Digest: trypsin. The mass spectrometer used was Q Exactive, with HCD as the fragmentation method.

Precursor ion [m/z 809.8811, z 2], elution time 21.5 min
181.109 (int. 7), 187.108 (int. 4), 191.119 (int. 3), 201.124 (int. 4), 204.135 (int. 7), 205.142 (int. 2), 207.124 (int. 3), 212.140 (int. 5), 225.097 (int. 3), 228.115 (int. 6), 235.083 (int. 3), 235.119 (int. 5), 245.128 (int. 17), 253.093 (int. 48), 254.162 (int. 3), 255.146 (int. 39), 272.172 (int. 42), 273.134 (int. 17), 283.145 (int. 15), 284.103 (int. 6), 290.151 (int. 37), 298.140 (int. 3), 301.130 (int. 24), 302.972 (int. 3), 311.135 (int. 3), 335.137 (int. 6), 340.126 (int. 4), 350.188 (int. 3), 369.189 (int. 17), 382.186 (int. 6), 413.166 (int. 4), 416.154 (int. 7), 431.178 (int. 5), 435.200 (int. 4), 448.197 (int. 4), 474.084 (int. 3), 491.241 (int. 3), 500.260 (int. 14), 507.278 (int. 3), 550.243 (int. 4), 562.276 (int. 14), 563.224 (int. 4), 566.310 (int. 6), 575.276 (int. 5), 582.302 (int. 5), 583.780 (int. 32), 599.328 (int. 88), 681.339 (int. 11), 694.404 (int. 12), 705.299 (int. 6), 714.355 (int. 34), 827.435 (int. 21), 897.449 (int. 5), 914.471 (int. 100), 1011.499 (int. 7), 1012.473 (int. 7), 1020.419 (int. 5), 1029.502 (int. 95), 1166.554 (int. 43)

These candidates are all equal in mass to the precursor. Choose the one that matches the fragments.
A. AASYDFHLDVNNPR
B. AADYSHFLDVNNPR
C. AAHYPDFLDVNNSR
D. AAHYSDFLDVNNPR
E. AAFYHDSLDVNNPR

Answer: E

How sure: near certain
Fragment assignments:
| m/z | ion |
|---|---|
| 272.17 | y2 |
| 500.26 | y4 |
| 599.33 | y5 |
| 714.36 | y6 |
| 827.44 | y7 |
| 914.47 | y8 |
| 1029.50 | y9 |
| 1166.55 | y10 |
| 583.78 | y10²⁺ |
| 290.15 | b3 |
| 705.30 | b6 |
| 254.16 | y2-H2O |
| 255.15 | y2-NH3 |
| 369.19 | y3-NH3 |
| 582.30 | y5-NH3 |
| 897.45 | y8-NH3 |
| 1011.50 | y9-H2O |
| 1012.47 | y9-NH3 |
| 575.28 | y10-NH3²⁺ |
| 435.20 | b4-H2O |
| 201.12 | int. SL |
| 225.10 | int. HD-CO |
| 253.09 | int. HD |
| 273.13 | int. YH-CO |
| 301.13 | int. YH |
| 340.13 | int. HDS |
| 416.15 | int. YHD |
| 431.18 | int. DSLD |
| 448.20 | int. FYH |
| 563.22 | int. FYHD |